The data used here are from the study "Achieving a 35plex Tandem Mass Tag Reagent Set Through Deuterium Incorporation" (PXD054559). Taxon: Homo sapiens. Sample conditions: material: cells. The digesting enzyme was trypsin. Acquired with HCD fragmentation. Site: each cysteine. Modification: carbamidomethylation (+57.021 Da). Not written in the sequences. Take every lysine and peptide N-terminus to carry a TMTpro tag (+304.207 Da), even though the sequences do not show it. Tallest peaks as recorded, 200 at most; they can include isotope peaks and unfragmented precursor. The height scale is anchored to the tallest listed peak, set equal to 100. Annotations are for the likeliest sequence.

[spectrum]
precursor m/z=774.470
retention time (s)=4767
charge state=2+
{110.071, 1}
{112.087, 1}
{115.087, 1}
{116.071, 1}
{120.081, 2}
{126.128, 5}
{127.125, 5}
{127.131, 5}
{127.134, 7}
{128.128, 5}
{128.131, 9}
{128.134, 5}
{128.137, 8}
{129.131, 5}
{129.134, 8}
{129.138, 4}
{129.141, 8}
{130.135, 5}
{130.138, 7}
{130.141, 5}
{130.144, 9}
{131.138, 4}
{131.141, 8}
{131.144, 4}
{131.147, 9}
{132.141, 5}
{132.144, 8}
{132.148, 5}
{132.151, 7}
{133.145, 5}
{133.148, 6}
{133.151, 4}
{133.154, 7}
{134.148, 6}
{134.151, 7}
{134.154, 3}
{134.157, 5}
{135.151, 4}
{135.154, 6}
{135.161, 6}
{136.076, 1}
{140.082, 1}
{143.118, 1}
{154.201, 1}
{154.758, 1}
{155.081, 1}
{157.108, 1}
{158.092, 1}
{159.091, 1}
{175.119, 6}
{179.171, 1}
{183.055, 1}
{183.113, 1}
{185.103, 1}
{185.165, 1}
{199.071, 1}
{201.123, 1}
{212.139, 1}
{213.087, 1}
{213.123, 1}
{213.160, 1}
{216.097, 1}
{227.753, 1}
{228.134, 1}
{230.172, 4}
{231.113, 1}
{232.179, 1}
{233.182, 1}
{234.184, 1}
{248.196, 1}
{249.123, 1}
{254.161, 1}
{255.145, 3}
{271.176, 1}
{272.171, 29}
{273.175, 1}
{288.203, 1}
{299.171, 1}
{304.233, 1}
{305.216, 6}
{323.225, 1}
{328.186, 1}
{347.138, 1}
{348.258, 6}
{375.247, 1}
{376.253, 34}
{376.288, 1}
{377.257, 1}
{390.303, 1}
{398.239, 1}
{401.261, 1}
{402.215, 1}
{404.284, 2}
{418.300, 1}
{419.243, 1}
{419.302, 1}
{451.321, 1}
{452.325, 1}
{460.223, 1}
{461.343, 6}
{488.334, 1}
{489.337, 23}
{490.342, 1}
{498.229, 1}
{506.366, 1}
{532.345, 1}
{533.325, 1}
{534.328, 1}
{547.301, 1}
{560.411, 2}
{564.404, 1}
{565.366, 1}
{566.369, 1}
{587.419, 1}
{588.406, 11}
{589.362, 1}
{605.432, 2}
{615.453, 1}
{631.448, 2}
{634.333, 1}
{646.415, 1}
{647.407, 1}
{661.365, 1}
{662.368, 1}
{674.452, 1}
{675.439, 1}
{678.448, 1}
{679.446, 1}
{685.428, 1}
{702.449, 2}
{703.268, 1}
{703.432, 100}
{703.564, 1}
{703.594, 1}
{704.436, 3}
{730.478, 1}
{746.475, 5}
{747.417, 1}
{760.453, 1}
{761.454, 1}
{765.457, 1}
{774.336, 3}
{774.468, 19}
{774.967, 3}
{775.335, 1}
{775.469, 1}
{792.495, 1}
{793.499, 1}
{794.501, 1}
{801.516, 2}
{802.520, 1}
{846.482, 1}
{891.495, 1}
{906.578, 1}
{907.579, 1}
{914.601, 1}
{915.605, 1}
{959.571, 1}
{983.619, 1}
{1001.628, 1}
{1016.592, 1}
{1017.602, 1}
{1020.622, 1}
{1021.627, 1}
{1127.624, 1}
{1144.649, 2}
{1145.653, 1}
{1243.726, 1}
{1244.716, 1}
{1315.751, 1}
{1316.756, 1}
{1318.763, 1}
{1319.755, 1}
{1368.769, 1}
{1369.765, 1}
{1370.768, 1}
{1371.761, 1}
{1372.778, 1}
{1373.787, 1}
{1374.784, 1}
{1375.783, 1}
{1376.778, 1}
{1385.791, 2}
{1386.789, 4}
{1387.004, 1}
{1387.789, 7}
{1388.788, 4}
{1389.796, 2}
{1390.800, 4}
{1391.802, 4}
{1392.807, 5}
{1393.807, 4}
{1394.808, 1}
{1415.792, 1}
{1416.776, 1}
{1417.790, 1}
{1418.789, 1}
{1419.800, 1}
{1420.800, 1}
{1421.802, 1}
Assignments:
y1 175.119
y2 288.203
y3 419.243
y4 547.301
y5 634.333
y6 747.417
y7 846.482
y8 959.571
y9 1016.592
y10 1144.649
b1 404.284
b2 532.345
b3 589.362
b4 702.449
b5 801.516
b6 914.601
b7 1001.628
y1-H2O 157.108
y1-NH3 158.092
y2-NH3 271.176
y3-NH3 402.215
y10-NH3 1127.624
b4-NH3 685.428
b7-H2O 983.619
a1 376.288
a4 674.452
precursor-H2O++ 765.457
precursor++ 774.468
Imm-R-NH3 112.087
tag ion 305.216
reporter 126.128
reporter 127.125
reporter 127.131
reporter 127.134
reporter 128.128
reporter 128.131
reporter 128.134
reporter 128.137
reporter 129.131
reporter 129.134
reporter 129.138
reporter 129.141
reporter 130.135
reporter 130.138
reporter 130.141
reporter 130.144
reporter 131.138
reporter 131.141
reporter 131.144
reporter 131.147
reporter 132.141
reporter 132.144
reporter 132.148
reporter 132.151
reporter 133.145
reporter 133.148
reporter 133.151
reporter 133.154
reporter 134.148
reporter 134.151
reporter 134.154
reporter 134.157
reporter 135.151
reporter 135.154
reporter 135.161
precursor++ M+1 774.967
precursor++ M+2 775.469
b5 M+1 802.520
b6 M+1 915.605
y9 M+1 1017.602
y10 M+1 1145.653
Ranking:
1. VQGLVISQMLR (0.90)
Bond coverage: 10 of 10 | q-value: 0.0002 | Protein: Vacuolar protein sorting-associated protein 51 homolog (VPS51, Q9UID3) | Position in protein: 582-592 | Species: Homo sapiens | Neutral mass: 1546.925 Da